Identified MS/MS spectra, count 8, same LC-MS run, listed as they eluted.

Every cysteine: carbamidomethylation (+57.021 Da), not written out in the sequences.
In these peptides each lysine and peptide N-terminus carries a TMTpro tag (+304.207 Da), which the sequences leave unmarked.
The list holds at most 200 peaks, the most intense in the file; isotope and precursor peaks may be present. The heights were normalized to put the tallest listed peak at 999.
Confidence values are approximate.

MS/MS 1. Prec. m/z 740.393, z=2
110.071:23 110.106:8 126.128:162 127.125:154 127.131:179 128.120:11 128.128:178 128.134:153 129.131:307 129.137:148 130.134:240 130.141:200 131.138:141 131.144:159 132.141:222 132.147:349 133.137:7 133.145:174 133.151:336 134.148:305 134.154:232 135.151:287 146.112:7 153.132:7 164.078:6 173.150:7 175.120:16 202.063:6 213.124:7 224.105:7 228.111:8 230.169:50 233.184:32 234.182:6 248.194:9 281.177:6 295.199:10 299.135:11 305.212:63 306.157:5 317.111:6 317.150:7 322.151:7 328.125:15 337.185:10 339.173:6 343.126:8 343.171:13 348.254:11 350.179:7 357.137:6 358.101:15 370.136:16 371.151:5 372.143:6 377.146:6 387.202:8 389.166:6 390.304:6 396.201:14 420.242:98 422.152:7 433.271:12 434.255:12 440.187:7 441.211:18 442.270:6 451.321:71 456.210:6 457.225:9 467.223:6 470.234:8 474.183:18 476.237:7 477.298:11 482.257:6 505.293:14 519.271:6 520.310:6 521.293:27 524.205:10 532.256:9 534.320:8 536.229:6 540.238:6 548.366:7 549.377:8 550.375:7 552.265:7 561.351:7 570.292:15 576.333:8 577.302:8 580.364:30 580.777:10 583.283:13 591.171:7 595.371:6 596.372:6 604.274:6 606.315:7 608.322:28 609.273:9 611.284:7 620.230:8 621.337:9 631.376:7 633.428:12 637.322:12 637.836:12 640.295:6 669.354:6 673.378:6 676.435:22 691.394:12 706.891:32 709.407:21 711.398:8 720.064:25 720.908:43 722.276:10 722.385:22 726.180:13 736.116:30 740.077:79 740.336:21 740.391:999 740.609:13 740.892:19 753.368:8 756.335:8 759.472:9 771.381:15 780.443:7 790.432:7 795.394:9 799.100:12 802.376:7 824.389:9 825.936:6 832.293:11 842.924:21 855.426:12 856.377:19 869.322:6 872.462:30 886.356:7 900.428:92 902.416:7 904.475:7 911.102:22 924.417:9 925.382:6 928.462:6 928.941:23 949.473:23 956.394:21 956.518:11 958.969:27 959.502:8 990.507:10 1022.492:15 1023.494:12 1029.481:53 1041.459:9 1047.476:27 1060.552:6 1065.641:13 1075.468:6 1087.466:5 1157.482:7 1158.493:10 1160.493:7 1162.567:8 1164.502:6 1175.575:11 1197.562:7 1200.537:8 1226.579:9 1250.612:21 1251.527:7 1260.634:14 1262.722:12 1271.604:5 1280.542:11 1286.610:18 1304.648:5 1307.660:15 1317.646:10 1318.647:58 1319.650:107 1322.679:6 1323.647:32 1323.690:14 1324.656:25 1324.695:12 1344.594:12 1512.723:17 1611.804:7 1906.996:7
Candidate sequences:
- DTSYEEK 99%
Bonds covered: 6 of 6 | Stretches of unproven order: none
Fragment matches: 740.391 [parent^2] | 132.147 [reporter] | 133.151 [reporter] | 129.131 [reporter] | 134.148 [reporter] | 135.151 [reporter] | 130.134 [reporter] | 134.154 [reporter] | 132.141 [reporter] | 130.141 [reporter] | 127.131 [reporter] | 128.128 [reporter] | 133.145 [reporter] | 126.128 [reporter] | 131.144 [reporter] | 127.125 [reporter] | 128.134 [reporter] | 129.137 [reporter] | 131.138 [reporter] | 420.242 [b1] | 900.428 [b5] | 451.321 [y1] | 305.212 [intact tag] | 580.364 [y2] | 872.462 [y4] | 608.322 [b3] | 521.293 [b2] | 709.407 [y3] | 740.892 [parent^2 iso1] | 771.381 [b4] | 691.394 [y3-H2O] | 959.502 [y5] | 753.368 [b4-H2O] | 133.137 [reporter] | 1060.552 [y6]

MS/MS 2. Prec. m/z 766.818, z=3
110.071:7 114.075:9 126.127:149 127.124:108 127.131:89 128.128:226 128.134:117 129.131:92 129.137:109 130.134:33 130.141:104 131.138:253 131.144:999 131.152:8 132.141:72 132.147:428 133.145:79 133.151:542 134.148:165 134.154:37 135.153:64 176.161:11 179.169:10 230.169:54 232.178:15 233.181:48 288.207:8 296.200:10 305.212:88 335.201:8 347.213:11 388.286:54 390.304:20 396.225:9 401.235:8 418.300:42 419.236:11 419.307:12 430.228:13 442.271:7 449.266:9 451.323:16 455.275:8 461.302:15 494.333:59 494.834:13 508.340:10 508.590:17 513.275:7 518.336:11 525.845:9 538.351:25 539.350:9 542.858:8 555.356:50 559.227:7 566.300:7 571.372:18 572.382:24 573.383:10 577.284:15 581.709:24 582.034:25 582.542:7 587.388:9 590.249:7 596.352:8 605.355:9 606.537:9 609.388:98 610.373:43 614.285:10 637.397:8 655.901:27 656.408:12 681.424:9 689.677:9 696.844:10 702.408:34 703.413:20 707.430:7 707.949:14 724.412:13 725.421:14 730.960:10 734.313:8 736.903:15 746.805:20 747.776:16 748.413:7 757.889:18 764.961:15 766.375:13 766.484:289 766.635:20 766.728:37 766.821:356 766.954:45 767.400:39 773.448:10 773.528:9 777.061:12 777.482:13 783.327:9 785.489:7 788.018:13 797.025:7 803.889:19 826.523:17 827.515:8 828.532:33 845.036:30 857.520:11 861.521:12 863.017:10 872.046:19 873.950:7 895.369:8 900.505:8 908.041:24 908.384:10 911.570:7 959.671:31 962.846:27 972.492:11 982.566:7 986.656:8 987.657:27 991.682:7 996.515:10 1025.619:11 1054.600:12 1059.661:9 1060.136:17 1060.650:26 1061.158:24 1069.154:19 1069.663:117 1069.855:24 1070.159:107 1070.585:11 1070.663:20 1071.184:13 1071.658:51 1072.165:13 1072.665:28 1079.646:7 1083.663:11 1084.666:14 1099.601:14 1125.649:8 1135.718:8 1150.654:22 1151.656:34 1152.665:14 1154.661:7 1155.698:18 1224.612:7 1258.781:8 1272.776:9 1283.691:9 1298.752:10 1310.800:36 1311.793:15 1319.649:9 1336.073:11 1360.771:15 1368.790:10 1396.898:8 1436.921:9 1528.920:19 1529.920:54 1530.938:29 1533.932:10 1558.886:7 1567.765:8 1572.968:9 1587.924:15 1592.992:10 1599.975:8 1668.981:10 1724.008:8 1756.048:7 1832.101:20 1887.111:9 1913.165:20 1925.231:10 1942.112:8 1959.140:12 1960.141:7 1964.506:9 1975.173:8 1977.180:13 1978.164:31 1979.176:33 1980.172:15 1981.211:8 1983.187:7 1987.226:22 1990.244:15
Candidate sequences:
- LHKPGKDASK picked at isotope +1 99%
Bonds covered: 9 of 9 | Stretches of unproven order: none
Fragment matches: 131.144 [reporter] | 133.151 [reporter] | 132.147 [reporter] | 766.821 [parent^3 iso1] | 766.484 [parent^3] | 131.138 [reporter] | 128.128 [reporter] | 134.148 [reporter] | 126.127 [reporter] | 128.134 [reporter] | 129.137 [reporter] | 127.124 [reporter] | 130.141 [reporter] | 609.388 [y3] | 129.131 [reporter] | 127.131 [reporter] | 305.212 [intact tag] | 133.145 [reporter] | 132.141 [reporter] | 135.153 [reporter] | 494.333 [b3^2] | 555.356 [b2] | 418.300 [b1] | 134.154 [reporter] | 1310.800 [y7] | 702.408 [int(PGKD)] | 130.134 [reporter] | 959.671 [a3] | 845.036 [b7^2] | 655.901 [y7^2] | 987.657 [b3] | 538.351 [y2] | 390.304 [a1] | 703.413 [int(PGKD) iso1] | 872.046 [y8^2] | 571.372 [b5^2] | 451.323 [y1] | 1311.793 [y7 iso1] | 725.421 [y4 iso1] | 494.834 [b3^2 iso1] | 724.412 [y4] | 656.408 [y7^2 iso1] | 419.307 [b1 iso1] | 773.448 [int(PGKDA)] | 587.388 [int(KPG)] | 605.355 [int(GKD)] | 539.350 [y2 iso1] | 542.858 [b4^2] | 110.071 [immonium H]

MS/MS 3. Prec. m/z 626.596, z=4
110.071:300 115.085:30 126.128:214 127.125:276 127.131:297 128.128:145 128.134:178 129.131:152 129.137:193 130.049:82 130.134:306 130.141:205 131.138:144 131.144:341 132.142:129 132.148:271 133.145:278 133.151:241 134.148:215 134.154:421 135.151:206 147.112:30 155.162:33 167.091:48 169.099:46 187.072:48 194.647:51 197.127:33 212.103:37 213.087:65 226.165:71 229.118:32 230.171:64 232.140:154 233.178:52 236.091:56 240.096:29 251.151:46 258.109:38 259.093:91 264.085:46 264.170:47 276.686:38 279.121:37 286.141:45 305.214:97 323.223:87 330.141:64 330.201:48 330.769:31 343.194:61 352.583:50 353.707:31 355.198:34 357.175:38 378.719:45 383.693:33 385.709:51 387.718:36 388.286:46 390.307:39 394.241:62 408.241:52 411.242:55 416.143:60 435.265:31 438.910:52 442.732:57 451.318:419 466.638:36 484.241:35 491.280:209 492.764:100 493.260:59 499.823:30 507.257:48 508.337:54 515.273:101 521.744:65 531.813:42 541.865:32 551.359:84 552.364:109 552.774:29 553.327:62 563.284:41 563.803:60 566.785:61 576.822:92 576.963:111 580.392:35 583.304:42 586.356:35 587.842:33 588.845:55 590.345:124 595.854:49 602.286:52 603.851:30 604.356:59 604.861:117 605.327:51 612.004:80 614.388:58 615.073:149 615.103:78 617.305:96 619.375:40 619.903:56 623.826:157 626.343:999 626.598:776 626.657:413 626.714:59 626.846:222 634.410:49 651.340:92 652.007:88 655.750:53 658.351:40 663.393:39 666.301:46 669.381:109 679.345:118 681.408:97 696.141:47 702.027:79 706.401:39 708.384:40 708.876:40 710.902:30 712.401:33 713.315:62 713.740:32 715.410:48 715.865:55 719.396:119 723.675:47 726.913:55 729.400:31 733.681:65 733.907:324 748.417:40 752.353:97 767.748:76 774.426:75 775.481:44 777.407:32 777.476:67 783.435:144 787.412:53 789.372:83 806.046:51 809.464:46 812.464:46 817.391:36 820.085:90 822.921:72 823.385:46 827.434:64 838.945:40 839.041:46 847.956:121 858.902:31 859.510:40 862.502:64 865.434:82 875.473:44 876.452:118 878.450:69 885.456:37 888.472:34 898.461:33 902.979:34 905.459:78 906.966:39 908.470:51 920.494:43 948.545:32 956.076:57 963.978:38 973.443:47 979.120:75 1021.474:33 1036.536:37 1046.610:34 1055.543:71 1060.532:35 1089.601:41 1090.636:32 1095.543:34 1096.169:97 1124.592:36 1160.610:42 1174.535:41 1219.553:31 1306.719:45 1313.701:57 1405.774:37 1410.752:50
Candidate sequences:
- GEVEGKEEVEQETK 99%
Bonds covered: 11 of 13 | Stretches of unproven order: G1-E2, G5-K6
Fragment matches: 626.598 [parent^4] | 134.154 [reporter] | 451.318 [y1] | 131.144 [reporter] | 733.907 [b8^2] | 130.134 [reporter] | 127.131 [reporter] | 133.145 [reporter] | 127.125 [reporter] | 132.148 [reporter] | 133.151 [reporter] | 626.846 [parent^4 iso1] | 134.148 [reporter] | 126.128 [reporter] | 491.280 [b2] | 135.151 [reporter] | 130.141 [reporter] | 129.137 [reporter] | 128.134 [reporter] | 129.131 [reporter] | 128.128 [reporter] | 131.138 [reporter] | 783.435 [b9^2] | 132.142 [reporter] | 590.345 [b3] | 847.956 [b10^2] | 719.396 [b4] | 604.861 [b6^2] | 552.364 [y2] | 669.381 [b7^2] | 681.408 [y3] | 305.214 [intact tag] | 774.426 [b9-H2O^2] | 226.165 [y1^2] | 595.854 [b6-H2O^2] | 809.464 [y4] | 286.141 [int(VEG)] | 920.494 [y5-H2O] | 619.375 [int(EGK)] | 748.417 [int(EGKE)] | 838.945 [b10-H2O^2] | 663.393 [y3-H2O] | 276.686 [y2^2] | 357.175 [int(VEQ)] | 902.979 [b11-H2O^2]

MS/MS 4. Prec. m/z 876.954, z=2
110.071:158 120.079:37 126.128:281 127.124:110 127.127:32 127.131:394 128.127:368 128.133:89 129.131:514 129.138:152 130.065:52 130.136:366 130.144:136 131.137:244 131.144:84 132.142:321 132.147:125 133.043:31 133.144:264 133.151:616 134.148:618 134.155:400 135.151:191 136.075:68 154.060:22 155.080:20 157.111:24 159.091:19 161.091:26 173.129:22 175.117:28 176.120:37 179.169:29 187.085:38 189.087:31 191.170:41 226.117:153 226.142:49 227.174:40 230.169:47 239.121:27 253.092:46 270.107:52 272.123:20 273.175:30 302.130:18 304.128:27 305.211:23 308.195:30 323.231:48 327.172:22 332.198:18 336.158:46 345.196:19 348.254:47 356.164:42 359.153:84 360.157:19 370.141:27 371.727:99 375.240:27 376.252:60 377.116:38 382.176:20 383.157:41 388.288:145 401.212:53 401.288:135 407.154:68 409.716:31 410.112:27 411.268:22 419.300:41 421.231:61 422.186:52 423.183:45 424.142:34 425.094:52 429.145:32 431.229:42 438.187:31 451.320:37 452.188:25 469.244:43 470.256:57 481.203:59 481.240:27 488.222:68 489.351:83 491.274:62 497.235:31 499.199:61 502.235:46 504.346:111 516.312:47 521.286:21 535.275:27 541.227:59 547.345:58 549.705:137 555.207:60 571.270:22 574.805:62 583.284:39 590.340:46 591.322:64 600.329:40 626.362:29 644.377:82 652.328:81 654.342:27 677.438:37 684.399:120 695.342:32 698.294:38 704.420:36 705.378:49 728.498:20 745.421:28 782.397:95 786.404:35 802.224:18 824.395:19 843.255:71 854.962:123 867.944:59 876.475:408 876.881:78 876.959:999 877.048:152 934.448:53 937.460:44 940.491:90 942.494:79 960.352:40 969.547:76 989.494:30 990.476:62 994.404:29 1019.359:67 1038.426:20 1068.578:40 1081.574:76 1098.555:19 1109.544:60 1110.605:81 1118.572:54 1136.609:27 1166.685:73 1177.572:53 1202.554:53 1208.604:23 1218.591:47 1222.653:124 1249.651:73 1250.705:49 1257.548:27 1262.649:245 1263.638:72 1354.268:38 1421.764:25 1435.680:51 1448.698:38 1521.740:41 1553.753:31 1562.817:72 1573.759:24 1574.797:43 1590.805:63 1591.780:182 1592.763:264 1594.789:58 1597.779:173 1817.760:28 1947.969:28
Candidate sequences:
- ADYQPTEQDILR 98%
Bonds covered: 8 of 11 | Stretches of unproven order: P5-E7
Fragment matches: 876.959 [parent^2] | 134.148 [reporter] | 133.151 [reporter] | 129.131 [reporter] | 134.155 [reporter] | 127.131 [reporter] | 128.127 [reporter] | 130.136 [reporter] | 132.142 [reporter] | 126.128 [reporter] | 133.144 [reporter] | 1262.649 [y10] | 131.137 [reporter] | 135.151 [reporter] | 129.138 [reporter] | 130.144 [reporter] | 401.288 [y3] | 132.147 [reporter] | 127.124 [reporter] | 782.397 [b4] | 128.133 [reporter] | 131.144 [reporter] | 644.377 [y5] | 1081.574 [y9-H2O] | 136.075 [immonium Y] | 491.274 [b2] | 1109.544 [b7] | 376.252 [b1] | 867.944 [parent-H2O^2] | 516.312 [y4] | 348.254 [a1] | 1448.698 [b10-NH3] | 127.127 [reporter] | 626.362 [y5-H2O] | 175.117 [y1] | 654.342 [b3]

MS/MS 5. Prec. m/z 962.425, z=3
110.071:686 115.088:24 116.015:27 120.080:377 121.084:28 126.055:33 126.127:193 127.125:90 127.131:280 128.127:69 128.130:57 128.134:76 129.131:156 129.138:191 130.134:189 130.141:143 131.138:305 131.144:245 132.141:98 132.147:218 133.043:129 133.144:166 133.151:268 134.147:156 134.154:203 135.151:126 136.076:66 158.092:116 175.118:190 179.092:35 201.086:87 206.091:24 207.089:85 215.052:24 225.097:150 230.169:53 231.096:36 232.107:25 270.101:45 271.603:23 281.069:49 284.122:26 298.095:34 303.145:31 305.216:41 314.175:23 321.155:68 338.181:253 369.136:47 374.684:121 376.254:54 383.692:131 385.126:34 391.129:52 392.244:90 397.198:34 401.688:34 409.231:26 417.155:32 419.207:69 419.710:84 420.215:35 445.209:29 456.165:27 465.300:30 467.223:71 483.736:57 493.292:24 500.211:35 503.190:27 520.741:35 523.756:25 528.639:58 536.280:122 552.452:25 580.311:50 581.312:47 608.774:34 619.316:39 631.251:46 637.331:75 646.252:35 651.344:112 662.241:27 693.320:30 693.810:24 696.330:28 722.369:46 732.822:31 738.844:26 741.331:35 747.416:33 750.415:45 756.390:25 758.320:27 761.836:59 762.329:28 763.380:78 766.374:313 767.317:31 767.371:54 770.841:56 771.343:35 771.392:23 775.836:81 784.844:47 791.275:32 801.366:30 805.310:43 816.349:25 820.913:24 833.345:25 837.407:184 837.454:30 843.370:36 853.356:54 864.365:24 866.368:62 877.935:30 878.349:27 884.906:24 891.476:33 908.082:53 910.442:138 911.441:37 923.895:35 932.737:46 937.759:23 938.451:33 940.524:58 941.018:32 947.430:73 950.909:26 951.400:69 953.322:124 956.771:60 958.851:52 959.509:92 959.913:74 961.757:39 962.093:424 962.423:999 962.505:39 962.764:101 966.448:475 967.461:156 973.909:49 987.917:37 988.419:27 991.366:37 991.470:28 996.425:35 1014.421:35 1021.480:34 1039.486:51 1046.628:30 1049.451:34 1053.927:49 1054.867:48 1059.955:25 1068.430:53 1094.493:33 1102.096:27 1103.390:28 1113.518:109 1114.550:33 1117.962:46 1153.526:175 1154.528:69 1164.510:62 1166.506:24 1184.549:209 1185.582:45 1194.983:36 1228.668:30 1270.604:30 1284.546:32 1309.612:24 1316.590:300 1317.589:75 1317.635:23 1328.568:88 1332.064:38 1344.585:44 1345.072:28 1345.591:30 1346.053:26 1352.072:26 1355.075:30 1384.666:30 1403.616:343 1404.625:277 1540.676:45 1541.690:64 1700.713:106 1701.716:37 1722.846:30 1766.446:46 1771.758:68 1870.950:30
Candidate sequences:
- ACTEAEFACHSYNECVALEYR picked at isotope +1 99%
Bonds covered: 20 of 20 | Stretches of unproven order: none
Fragment matches: 962.423 [parent^3 iso1] | 110.071 [immonium H] | 966.448 [b6] | 962.093 [parent^3] | 120.080 [immonium F] | 1403.616 [y11] | 766.374 [b4] | 131.138 [reporter] | 1316.590 [y10] | 127.131 [reporter] | 1404.625 [y11 iso1] | 133.151 [reporter] | 338.181 [y2] | 131.144 [reporter] | 132.147 [reporter] | 1184.549 [b8] | 134.154 [reporter] | 126.127 [reporter] | 129.138 [reporter] | 175.118 [y1] | 130.134 [reporter] | 837.407 [b5] | 1153.526 [y9] | 133.144 [reporter] | 129.131 [reporter] | 134.147 [reporter] | 225.097 [int(HS)] | 130.141 [reporter] | 910.442 [y7] | 133.043 [immonium C(cam)] | 135.151 [reporter] | 536.280 [b2] | 158.092 [y1-NH3] | 651.344 [y5] | 1113.518 [b7] | 1700.713 [y13] | 962.764 [parent^3 iso2] | 132.141 [reporter] | 127.125 [reporter] | 201.086 [int(EA)] | 207.089 [int(HS-H2O)] | 775.836 [b11-H2O^2] | 128.134 [reporter] | 637.331 [b3] | 1317.589 [y10 iso1] | 959.913 [y15^2] | 467.223 [y3] | 1154.528 [y9 iso1] | 128.127 [reporter] | 951.400 [y15-NH3^2] | 1771.758 [y14] | 321.155 [y2-NH3] | 136.076 [immonium Y] | 1541.690 [y12 iso1] | 866.368 [b12^2] | 761.836 [y12-H2O^2] | 128.130 [reporter] | 770.841 [y12^2] | 767.371 [b4 iso1] | 376.254 [b1] | 391.129 [int(CTE)] | 1039.486 [y8] | 580.311 [y4] | 369.136 [int(ACH)] | 784.844 [b11^2] | 581.312 [y4 iso1] | 1540.676 [y12] | 270.101 [int(CH-CO)] | 750.415 [y6] | 1344.585 [b9] | 305.216 [intact tag] | 619.316 [b3-H2O] | 1701.716 [y13 iso1] | 911.441 [y7 iso1] | 987.917 [b14^2] | 231.096 [int(TE)] | 771.343 [y12^2 iso1] | 741.331 [b10^2] | 385.126 [int(CHS)] | 298.095 [int(CH)] | 1021.480 [y8-H2O] | 938.451 [a6] | 1345.591 [b9 iso1] | 121.084 [immonium F iso1] | 456.165 [int(ACHS)] | 503.190 [int(NECV)] | 988.419 [b14^2 iso1] | 950.909 [y15-H2O^2] | 1059.955 [y17^2] | 693.810 [y11-NH3^2]

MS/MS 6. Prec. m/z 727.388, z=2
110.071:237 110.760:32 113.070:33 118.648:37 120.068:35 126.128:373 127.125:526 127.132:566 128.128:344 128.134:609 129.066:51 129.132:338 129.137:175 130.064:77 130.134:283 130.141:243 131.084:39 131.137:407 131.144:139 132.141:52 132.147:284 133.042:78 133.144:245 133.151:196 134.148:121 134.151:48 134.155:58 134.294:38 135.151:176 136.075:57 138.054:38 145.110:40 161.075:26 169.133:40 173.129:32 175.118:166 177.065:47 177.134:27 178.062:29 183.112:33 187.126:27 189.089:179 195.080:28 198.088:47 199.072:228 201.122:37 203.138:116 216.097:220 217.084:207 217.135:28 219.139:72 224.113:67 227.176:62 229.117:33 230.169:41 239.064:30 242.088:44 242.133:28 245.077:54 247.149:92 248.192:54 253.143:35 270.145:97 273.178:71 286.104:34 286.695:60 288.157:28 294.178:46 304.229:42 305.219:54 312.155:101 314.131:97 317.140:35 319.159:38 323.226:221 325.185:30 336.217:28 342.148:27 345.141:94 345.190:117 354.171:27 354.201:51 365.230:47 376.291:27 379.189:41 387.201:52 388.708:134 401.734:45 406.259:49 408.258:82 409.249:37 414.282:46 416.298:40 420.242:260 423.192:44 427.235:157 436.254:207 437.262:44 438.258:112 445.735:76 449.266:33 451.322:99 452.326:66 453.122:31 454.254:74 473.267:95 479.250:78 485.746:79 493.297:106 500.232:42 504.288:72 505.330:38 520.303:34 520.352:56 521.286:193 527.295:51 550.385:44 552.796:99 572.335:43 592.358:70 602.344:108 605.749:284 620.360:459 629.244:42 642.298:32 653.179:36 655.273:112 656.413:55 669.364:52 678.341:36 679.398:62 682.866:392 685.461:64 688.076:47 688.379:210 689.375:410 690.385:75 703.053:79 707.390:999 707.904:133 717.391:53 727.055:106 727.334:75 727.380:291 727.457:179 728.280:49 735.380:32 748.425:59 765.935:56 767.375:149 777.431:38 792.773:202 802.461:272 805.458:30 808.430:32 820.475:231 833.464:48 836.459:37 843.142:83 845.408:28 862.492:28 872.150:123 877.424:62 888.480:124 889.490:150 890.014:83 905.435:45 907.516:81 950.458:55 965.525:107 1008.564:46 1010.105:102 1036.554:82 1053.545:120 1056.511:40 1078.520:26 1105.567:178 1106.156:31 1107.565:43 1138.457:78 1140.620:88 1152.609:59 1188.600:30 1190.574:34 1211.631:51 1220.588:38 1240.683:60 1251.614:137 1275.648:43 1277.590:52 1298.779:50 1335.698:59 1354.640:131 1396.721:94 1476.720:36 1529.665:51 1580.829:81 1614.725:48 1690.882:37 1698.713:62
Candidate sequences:
- DTVSISESQLA 99%
Bonds covered: 8 of 10 | Stretches of unproven order: S8-Q9, L10-A11
Fragment matches: 707.390 [b4] | 128.134 [reporter] | 127.132 [reporter] | 127.125 [reporter] | 620.360 [b3] | 689.375 [b4-H2O] | 131.137 [reporter] | 126.128 [reporter] | 128.128 [reporter] | 129.132 [reporter] | 132.147 [reporter] | 130.134 [reporter] | 802.461 [b5-H2O] | 420.242 [b1] | 133.144 [reporter] | 130.141 [reporter] | 820.475 [b5] | 133.151 [reporter] | 521.286 [b2] | 1105.567 [b8-H2O] | 135.151 [reporter] | 129.137 [reporter] | 889.490 [b6-H2O] | 131.144 [reporter] | 134.148 [reporter] | 203.138 [y2] | 602.344 [b3-H2O] | 493.297 [a2] | 270.145 [int(TVS-H2O)] | 345.141 [int(ESQ)] | 1036.554 [b7] | 907.516 [b6] | 592.358 [a3] | 679.398 [a4] | 134.155 [reporter] | 132.141 [reporter] | 134.151 [reporter] | 288.157 [int(TVS)]

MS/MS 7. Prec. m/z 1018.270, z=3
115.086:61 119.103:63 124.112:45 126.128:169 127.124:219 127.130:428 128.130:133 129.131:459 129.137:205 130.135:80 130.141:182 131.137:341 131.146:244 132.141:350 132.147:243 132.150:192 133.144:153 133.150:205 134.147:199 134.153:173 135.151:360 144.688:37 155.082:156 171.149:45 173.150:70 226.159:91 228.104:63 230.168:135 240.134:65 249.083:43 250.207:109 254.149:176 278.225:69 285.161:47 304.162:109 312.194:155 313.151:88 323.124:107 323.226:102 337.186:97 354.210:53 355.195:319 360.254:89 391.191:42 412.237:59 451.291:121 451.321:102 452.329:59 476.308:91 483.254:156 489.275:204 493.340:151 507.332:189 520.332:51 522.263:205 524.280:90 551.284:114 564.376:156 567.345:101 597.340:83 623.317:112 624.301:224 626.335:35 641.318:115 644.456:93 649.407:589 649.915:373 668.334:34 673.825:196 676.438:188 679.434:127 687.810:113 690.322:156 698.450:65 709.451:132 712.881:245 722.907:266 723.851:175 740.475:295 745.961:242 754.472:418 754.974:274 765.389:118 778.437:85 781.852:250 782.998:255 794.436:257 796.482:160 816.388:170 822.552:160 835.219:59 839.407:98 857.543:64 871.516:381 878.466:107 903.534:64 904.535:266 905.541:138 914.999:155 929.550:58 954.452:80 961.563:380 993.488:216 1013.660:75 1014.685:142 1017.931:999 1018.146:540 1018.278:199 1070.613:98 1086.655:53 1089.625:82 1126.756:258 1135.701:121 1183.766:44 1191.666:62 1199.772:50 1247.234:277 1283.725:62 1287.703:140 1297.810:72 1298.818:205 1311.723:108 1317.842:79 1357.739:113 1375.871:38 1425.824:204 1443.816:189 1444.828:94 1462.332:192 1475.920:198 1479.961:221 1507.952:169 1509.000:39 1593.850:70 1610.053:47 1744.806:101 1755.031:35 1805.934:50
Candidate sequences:
- KYILGNPLTPGVTQGPQIDK picked at isotope +1 99%
Bonds covered: 11 of 19 | Stretches of unproven order: K1-I3, P7-L8, P10-T13, P16-Q17, I18-D19
Fragment matches: 1017.931 [parent^3] | 649.407 [b6^2] | 129.131 [reporter] | 127.130 [reporter] | 754.472 [b8^2] | 961.563 [y6] | 135.151 [reporter] | 132.141 [reporter] | 131.137 [reporter] | 355.195 [int(TPGV)] | 754.974 [b8^2 iso1] | 904.535 [y5] | 1126.756 [b4] | 131.146 [reporter] | 132.147 [reporter] | 745.961 [b8-NH3^2] | 1479.961 [a8] | 127.124 [reporter] | 129.137 [reporter] | 1298.818 [b6 iso1] | 133.150 [reporter] | 1425.824 [y11-H2O] | 134.147 [reporter] | 132.150 [reporter] | 507.332 [b3^2] | 1443.816 [y11] | 130.141 [reporter] | 254.149 [int(PGV)] | 134.153 [reporter] | 126.128 [reporter] | 1507.952 [b8] | 796.482 [b9-NH3^2] | 483.254 [int(PGVTQ)] | 312.194 [int(PLT)] | 133.144 [reporter] | 905.541 [y5 iso1] | 128.130 [reporter] | 679.434 [y3] | 451.321 [y1] | 1444.828 [y11 iso1] | 1089.625 [y7] | 130.135 [reporter] | 1013.660 [b3] | 1297.810 [b6] | 1183.766 [b5]

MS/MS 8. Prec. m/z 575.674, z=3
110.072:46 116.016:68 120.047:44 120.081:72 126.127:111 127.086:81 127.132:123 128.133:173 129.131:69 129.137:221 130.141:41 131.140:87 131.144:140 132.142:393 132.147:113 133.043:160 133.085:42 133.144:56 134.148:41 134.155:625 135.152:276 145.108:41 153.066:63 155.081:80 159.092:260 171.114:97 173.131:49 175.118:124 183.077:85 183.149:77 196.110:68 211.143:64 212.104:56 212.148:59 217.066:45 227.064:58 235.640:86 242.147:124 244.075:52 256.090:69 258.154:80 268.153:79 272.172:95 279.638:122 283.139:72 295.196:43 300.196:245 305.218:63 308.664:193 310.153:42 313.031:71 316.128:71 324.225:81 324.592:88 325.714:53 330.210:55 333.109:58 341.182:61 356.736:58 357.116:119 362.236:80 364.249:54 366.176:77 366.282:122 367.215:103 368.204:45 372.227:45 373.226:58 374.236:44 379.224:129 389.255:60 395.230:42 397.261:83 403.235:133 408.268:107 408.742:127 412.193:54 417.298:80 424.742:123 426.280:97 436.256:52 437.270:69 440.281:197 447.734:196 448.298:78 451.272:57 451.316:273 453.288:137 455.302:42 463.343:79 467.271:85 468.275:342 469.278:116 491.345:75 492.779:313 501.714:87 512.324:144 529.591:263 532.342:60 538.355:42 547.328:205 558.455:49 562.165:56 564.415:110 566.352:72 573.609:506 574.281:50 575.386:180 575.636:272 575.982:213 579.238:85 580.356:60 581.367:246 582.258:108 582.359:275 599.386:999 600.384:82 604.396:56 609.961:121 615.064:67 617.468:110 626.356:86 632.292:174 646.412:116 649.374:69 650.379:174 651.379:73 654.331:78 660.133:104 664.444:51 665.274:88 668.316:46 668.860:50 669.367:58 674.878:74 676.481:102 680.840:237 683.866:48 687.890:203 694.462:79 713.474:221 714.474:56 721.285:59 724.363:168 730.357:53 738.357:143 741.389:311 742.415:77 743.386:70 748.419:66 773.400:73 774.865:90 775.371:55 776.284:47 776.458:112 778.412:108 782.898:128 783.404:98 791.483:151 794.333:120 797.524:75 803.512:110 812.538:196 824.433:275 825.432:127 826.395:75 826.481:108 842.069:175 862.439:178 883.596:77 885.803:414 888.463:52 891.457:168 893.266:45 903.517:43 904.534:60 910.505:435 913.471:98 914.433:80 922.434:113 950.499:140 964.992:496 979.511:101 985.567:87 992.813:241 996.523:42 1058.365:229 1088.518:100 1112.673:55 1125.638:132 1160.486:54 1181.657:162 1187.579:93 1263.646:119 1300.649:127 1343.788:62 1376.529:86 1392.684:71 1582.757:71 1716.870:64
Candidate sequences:
- YLCTAVLPLLTR picked at isotope +1 99%
Bonds covered: 6 of 11 | Stretches of unproven order: L2-C3, T4-A5, P8-T11
Fragment matches: 599.386 [y5] | 134.155 [reporter] | 132.142 [reporter] | 468.275 [b1] | 741.389 [b3] | 135.152 [reporter] | 582.359 [y5-NH3] | 824.433 [b4-H2O] | 300.196 [y5^2] | 129.137 [reporter] | 440.281 [a1] | 128.133 [reporter] | 133.043 [immonium C(cam)] | 131.144 [reporter] | 825.432 [b4-H2O iso1] | 175.118 [y1] | 127.132 [reporter] | 469.278 [b1 iso1] | 132.147 [reporter] | 126.127 [reporter] | 913.471 [b5] | 131.140 [reporter] | 600.384 [y5 iso1] | 324.225 [int(LPL)] | 258.154 [y2-H2O] | 694.462 [y6-H2O] | 129.131 [reporter] | 356.736 [y6^2] | 133.144 [reporter] | 130.141 [reporter] | 134.148 [reporter]

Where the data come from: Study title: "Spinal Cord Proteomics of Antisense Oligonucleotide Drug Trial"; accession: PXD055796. The biological source of the sample is Homo sapiens. Recorded for this sample: run type: fraction series; material: spinal cord tissue; extract: high-pH reversed-phase peptide fraction; fraction: 43. Enzymatic digestion was performed using trypsin. Instrument: Orbitrap Astral, HCD.